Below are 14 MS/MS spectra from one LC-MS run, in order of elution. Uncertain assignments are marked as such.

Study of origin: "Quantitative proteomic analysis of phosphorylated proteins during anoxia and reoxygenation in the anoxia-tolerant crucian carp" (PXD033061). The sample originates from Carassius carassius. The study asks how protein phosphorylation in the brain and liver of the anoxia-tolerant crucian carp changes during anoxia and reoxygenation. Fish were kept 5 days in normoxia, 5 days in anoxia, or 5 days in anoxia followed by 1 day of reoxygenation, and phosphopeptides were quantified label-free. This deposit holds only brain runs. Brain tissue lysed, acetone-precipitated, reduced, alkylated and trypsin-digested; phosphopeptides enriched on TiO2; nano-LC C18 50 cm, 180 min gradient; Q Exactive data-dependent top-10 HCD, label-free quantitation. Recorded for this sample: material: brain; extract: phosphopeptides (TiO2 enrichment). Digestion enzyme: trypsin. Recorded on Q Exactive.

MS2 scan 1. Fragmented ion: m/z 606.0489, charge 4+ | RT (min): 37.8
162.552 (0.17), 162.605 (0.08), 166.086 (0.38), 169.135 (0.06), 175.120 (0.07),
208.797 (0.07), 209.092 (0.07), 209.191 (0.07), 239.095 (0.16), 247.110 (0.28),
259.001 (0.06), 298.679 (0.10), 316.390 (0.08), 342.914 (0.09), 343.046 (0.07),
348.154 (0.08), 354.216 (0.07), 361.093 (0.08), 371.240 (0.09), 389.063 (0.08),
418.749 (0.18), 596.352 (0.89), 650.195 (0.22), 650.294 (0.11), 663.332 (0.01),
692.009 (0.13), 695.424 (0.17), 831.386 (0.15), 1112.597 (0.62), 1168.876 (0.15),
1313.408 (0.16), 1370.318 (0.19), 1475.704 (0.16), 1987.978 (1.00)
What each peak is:
596.352: y5
247.110: b2
695.424: y6
692.009: y18³⁺
650.294: internal-PVTS[+79.9663]GK
298.679: y5²⁺
371.240: y3
348.154: b3
354.216: y3-NH3
175.120: y1
Best hit: VM[+15.9949]TPVTS[+79.9663]GKTS[+79.9663]PVKHVPQPVR
Confidence in the match: long shot
Not ruled out: VM[+15.9949]TPVTSGKT[+79.9663]S[+79.9663]PVKHVPQPVR (long shot); VM[+15.9949]TPVT[+79.9663]SGKTS[+79.9663]PVKHVPQPVR (long shot); VM[+15.9949]T[+79.9663]PVTSGKTS[+79.9663]PVKHVPQPVR (long shot)

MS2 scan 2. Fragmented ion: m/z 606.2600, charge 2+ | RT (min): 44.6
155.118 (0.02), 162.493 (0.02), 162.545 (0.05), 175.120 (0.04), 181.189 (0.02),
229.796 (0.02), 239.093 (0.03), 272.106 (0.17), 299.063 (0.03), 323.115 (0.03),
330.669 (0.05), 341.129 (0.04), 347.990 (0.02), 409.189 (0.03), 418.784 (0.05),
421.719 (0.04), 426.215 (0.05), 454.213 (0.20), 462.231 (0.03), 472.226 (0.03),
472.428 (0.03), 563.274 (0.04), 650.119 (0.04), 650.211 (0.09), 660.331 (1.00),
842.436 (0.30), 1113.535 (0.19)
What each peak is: none made
Best hit: no peptide assigned

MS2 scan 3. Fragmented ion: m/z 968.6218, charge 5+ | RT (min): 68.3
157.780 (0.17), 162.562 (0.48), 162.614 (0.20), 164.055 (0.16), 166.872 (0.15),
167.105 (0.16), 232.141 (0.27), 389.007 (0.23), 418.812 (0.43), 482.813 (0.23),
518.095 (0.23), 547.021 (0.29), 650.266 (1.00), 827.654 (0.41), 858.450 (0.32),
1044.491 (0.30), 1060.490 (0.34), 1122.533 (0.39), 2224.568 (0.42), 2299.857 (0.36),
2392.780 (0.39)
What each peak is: none made
Best hit: no reliable match

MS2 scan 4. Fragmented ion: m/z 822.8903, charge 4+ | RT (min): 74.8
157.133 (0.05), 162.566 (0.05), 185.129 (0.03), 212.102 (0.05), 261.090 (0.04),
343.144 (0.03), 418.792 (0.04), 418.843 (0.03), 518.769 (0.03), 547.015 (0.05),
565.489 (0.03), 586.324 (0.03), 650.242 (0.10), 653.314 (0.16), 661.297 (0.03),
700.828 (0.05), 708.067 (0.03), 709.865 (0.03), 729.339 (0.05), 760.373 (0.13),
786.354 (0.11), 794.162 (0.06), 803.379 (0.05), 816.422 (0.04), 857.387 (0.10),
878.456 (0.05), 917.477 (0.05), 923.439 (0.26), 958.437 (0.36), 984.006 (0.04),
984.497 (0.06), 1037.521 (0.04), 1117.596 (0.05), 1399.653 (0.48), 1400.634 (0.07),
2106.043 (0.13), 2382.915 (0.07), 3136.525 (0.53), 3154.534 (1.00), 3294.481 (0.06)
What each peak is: none made
Best hit: not identified

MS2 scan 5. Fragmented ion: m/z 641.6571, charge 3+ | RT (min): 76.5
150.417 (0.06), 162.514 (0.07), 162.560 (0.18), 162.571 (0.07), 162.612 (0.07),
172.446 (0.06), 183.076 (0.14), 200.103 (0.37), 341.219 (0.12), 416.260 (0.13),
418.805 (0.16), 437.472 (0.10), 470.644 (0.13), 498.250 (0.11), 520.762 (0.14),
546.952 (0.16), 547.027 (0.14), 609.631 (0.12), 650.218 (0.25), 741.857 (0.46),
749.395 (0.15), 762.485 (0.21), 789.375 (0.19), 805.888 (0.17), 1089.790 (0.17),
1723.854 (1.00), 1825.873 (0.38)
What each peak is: none made
Best hit: no peptide assigned

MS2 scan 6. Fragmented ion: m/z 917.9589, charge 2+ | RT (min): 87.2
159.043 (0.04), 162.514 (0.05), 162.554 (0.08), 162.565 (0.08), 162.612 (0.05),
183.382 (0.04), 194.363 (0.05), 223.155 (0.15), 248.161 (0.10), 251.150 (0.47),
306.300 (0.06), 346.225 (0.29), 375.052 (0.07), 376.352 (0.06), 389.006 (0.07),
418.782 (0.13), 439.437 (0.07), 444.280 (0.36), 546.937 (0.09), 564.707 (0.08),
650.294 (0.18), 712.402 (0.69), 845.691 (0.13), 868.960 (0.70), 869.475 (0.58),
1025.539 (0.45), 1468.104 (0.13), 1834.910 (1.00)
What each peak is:
1834.910: p
868.960: p-H3PO4²⁺
712.402: y7
251.150: b2
1025.539: b9-H3PO4
444.280: y4
346.225: b3-H2O
223.155: a2
248.161: y2
Best hit: HLLTSQYS[+79.9663]LPGNPVTK
Confidence in the match: long shot
Not ruled out: HLLTS[+79.9663]QYSLPGNPVTK (long shot); HLLT[+79.9663]SQYSLPGNPVTK (long shot)

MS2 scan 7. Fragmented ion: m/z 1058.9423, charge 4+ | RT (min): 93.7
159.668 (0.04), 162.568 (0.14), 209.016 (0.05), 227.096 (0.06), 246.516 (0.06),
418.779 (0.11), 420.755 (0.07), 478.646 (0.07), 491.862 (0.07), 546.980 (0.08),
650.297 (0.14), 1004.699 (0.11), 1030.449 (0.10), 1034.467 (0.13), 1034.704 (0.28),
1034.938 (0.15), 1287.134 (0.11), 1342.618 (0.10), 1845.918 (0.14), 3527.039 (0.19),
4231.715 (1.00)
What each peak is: none made
Best hit: no reliable match

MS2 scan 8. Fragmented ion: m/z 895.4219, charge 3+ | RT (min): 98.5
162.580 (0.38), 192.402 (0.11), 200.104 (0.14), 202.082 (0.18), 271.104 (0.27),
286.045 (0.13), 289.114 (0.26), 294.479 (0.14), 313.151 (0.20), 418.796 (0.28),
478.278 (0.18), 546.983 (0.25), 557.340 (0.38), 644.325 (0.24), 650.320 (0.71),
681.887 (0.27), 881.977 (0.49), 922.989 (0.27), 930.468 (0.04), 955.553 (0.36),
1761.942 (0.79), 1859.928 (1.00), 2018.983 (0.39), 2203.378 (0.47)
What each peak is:
1859.928: y17
1761.942: y17-H3PO4
557.340: y5
955.553: y9
681.887: y13-H3PO4²⁺
271.104: b3-H2O
289.114: b3
644.325: b6
313.151: internal-NTP
202.082: b2
478.278: y9²⁺
930.468: y17²⁺
Best hit: SNSLELT[+79.9663]PSNTPQLS[+79.9663]PVTTPANKK
Confidence in the match: likely
Not ruled out: -

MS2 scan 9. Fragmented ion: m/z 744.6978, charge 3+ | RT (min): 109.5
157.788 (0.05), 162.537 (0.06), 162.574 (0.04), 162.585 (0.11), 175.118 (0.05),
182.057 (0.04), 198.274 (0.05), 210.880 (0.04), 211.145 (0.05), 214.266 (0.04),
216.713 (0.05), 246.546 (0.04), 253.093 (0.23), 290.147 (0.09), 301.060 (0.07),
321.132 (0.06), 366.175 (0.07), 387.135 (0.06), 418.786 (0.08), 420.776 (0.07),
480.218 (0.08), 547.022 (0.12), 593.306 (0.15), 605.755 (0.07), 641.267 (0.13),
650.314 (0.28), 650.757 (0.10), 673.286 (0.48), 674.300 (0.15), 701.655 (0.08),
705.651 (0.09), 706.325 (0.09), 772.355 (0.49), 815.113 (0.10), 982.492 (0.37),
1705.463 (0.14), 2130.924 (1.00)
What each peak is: none made
Best hit: unidentified

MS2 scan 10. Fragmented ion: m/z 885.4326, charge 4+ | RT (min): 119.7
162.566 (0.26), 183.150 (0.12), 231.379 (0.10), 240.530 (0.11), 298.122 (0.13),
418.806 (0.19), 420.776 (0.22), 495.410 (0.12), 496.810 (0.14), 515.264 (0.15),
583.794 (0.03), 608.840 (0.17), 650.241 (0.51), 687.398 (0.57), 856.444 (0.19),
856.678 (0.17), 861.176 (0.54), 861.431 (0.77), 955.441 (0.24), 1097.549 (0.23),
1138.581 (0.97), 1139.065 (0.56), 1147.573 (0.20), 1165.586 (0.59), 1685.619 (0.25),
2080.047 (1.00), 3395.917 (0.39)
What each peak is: none made
Best hit: no confident match

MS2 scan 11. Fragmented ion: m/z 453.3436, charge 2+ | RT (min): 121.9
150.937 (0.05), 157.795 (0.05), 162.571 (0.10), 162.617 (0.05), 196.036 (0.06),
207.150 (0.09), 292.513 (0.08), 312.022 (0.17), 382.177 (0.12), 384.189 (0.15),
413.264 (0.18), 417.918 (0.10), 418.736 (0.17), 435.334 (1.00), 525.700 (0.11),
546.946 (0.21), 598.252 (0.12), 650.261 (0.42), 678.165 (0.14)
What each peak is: none made
Best hit: unassigned

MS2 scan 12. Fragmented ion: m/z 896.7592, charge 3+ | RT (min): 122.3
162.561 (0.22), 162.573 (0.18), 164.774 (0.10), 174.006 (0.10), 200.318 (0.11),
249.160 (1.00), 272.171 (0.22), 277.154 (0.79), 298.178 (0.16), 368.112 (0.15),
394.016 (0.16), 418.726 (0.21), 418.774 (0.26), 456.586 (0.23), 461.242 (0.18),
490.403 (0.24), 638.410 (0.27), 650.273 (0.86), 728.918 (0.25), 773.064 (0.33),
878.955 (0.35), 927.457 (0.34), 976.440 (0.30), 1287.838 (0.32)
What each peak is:
249.160: a2
277.154: b2
927.457: y16-H3PO4²⁺
976.440: y16²⁺
638.410: y5
272.171: y2
461.242: internal-IYPS
298.178: internal-PSL
Best hit: YIYPSLPYSPITS[+79.9663]PHSS[+79.9663]PRLPR
Confidence in the match: long shot
Not ruled out: YIYPSLPYS[+79.9663]PITSPHSS[+79.9663]PRLPR (long shot); YIYPSLPYSPITSPHS[+79.9663]S[+79.9663]PRLPR (long shot)

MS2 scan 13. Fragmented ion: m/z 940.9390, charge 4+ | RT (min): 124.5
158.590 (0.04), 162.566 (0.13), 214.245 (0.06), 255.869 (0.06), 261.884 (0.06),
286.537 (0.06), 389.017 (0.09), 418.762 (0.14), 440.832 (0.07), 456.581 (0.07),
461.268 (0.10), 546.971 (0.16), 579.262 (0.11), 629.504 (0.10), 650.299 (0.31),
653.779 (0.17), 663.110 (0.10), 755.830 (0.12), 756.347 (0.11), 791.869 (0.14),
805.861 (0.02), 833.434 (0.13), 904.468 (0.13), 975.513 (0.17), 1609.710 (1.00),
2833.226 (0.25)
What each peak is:
1609.710: b14
975.513: y10
653.779: b11²⁺
833.434: y8
904.468: y9
755.830: b13²⁺
579.262: b10-H2O²⁺
461.268: y4
Best hit: RIQSDVTHS[+79.9663]AMFGVPVS[+79.9663]QSTQQLQAATAEASLNK
Confidence in the match: long shot
Not ruled out: RIQSDVTHS[+79.9663]AMFGVPVSQS[+79.9663]TQQLQAATAEASLNK (long shot); RIQS[+79.9663]DVTHSAMFGVPVS[+79.9663]QSTQQLQAATAEASLNK (long shot); RIQS[+79.9663]DVTHSAMFGVPVSQS[+79.9663]TQQLQAATAEASLNK (long shot)

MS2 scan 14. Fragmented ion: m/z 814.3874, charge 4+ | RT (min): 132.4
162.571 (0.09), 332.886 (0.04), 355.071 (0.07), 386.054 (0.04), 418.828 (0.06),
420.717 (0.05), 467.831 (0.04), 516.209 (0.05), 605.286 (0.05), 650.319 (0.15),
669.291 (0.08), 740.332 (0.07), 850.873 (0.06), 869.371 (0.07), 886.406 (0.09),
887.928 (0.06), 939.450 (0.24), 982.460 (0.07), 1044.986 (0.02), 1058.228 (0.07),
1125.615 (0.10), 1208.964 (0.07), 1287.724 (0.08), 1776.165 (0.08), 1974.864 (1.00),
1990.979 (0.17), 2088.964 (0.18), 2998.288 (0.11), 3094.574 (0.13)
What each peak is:
939.450: b17-H3PO4²⁺
2088.964: b18
1990.979: b18-H3PO4
886.406: b15-H2O²⁺
669.291: y5
869.371: y7
982.460: y8
740.332: y6
1044.986: b18²⁺
Best hit: VTQRELSNEHVTES[+79.9663]VADLLALEAPM[+15.9949]DYK
Confidence in the match: long shot
Not ruled out: VTQRELS[+79.9663]NEHVTESVADLLALEAPM[+15.9949]DYK (long shot); VTQRELSNEHVT[+79.9663]ESVADLLALEAPM[+15.9949]DYK (long shot); VT[+79.9663]QRELSNEHVTESVADLLALEAPM[+15.9949]DYK (long shot)